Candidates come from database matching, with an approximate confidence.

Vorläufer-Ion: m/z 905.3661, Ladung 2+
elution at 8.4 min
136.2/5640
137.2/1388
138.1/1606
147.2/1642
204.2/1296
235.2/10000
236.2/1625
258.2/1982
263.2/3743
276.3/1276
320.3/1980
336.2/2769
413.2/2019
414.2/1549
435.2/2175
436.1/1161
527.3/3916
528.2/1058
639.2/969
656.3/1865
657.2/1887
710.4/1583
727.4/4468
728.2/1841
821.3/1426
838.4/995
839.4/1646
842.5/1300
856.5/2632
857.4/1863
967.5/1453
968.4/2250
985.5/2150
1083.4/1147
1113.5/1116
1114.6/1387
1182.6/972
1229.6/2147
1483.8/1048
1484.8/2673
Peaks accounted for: 147.2 (y1 +K), 276.3 (y2 +E), 413.2 (y3 +H), 527.3 (y4 +N), 656.3 (y5 +E), 727.4 (y6 +A), 856.5 (y7 +E), 1113.5 (y9 +EQ), 263.2 (b2 +VY), 320.3 (b3 +G), 435.2 (b4 +D), 1083.4 (b9), 258.2 (y2-H2O), 639.2 (y5-NH3), 710.4 (y6-NH3), 838.4 (y7-H2O), 839.4 (y7-NH3), 967.5 (y8-NH3), 235.2 (a2), 136.2 (imm Y), 528.2 (y4 isotope), 728.2 (y6 isotope), 857.4 (y7 isotope)
ID: VYGDM[+15.9949]DEQEAENHEK - almost certain
PTMs: oxidation on M5
Elemental formula: C73H108N20O32S
Precursor mass error: +1.0 ppm
Matched intensity: 67%
Protein: Reticulocalbin-3 (411647, A0A7M7R8D8)
Taxon: Apis mellifera
Measured neutral mass: 1808.718 Da
Order taken from the database: V1-Y2, M5-D6, E7-Q8

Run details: The sample was taken from Apis mellifera. The sample: material: hemocytes; extract: cell-surface tryptic shaving peptides. Enzymatic digestion was performed using trypsin. Mass spectrometer Orbitrap Exploris 240, fragmentation HCD. Expect fragment mass errors of up to 0.5 m/z.